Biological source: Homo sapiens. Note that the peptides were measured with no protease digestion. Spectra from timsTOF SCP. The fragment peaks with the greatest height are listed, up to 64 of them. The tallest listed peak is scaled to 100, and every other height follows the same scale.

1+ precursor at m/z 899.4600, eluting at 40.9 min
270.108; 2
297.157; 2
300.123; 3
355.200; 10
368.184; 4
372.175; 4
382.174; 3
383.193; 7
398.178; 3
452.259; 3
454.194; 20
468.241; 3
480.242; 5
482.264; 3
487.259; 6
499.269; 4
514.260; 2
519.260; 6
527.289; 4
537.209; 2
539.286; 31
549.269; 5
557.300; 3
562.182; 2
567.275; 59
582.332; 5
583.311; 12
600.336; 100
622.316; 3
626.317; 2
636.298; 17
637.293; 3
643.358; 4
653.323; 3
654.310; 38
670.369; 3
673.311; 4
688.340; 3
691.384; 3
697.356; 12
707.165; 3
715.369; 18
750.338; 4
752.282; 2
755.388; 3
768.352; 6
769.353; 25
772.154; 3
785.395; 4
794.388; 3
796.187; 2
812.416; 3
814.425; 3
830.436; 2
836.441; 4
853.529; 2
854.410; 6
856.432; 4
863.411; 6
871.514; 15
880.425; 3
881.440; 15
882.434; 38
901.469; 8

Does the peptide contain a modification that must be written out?
None to report.

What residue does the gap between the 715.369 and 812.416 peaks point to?
For a gap of 97.047, the match is proline (P), with residue mass 97.053.

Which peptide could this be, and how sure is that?
SPDPGLSNL, confident, 99%

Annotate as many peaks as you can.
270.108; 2 internal DPG
297.157; 2 ?
300.123; 3 b3
355.200; 10 internal PGLS
368.184; 4 ?
372.175; 4 ?
382.174; 3 ?
383.193; 7 internal DPGL
398.178; 3 ?
452.259; 3 ?
454.194; 20 b5
468.241; 3 ?
480.242; 5 internal PDPGL
482.264; 3 ?
487.259; 6 ?
499.269; 4 ?
514.260; 2 ?
519.260; 6 ?
527.289; 4 ?
537.209; 2 ?
539.286; 31 a6
549.269; 5 b6-H2O
557.300; 3 ?
562.182; 2 ?
567.275; 59 b6
582.332; 5 ?
583.311; 12 y6-NH3
600.336; 100 y6
622.316; 3 ?
626.317; 2 a7
636.298; 17 b7-H2O
637.293; 3 b7-H2O isotope
643.358; 4 ?
653.323; 3 ?
654.310; 38 b7
670.369; 3 ?
673.311; 4 ?
688.340; 3 ?
691.384; 3 ?
697.356; 12 y7-H2O
707.165; 3 ?
715.369; 18 y7
750.338; 4 b8-H2O
752.282; 2 ?
755.388; 3 ?
768.352; 6 b8
769.353; 25 ?
772.154; 3 ?
785.395; 4 ?
794.388; 3 ?
796.187; 2 ?
812.416; 3 y8
814.425; 3 ?
830.436; 2 ?
836.441; 4 ?
853.529; 2 ?
854.410; 6 ?
856.432; 4 ?
863.411; 6 ?
871.514; 15 ?
880.425; 3 ?
881.440; 15 parent-H2O
882.434; 38 ?
901.469; 8 ?

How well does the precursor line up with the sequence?
Error +14.6 ppm vs. calculated m/z 899.4469.

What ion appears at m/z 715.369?
The ion y7 accounts for m/z 715.369: the last 7 residues (DPGLSNL), charge 1+.